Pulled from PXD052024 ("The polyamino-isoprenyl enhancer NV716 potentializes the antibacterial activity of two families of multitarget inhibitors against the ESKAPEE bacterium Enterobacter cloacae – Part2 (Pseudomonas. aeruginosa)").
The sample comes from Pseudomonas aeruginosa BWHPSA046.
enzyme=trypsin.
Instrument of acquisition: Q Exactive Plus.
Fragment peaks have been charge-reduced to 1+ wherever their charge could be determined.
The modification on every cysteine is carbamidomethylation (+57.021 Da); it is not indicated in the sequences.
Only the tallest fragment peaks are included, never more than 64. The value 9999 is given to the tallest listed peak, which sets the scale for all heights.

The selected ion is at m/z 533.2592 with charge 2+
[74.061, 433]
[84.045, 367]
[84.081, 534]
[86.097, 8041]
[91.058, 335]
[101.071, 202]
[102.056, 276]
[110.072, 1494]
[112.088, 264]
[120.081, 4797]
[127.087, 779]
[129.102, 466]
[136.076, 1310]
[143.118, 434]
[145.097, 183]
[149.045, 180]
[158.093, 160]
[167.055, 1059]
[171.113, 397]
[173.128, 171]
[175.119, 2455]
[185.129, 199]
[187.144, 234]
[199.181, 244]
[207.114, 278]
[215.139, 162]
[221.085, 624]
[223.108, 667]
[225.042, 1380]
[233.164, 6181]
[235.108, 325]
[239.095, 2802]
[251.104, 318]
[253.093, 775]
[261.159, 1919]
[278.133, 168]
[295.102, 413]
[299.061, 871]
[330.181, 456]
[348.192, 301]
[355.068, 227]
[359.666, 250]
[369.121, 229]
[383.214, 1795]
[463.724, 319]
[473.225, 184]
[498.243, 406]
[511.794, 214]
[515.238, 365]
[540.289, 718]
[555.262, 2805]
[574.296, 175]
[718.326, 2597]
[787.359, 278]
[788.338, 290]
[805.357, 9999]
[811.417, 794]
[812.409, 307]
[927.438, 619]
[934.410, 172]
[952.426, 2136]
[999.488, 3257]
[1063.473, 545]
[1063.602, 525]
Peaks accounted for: 175.119 [y1 +R], 383.214 [y3 +AH], 498.243 [y4 +D], 555.262 [y5 +G], 278.133 [y5^2+], 718.326 [y6 +Y], 359.666 [y6^2+], 805.357 [y7 +S], 952.426 [y8 +F], 261.159 [b2 +LF], 348.192 [b3 +S], 158.093 [y1-NH3], 788.338 [y7-NH3], 934.410 [y8-H2O], 330.181 [b3-H2O], 233.164 [a2], 207.114 [FS-CO internal], 223.108 [SY-CO internal], 235.108 [FS internal], 251.104 [SY internal], 86.097 [Imm-L/I], 110.072 [Imm-H], 112.088 [Imm-R-NH3], 120.081 [Imm-F], 136.076 [Imm-Y]
Sequence: LFSYGDAHR
Estimated confidence: firm, 99%
Modified residues: none; Formula: C48H68N14O14; Calculated monoisotopic mass: 1064.5039 Da; Explained intensity: 69%; From protein: Catalase A (katA, O52762); Neutral mass: 1064.504 Da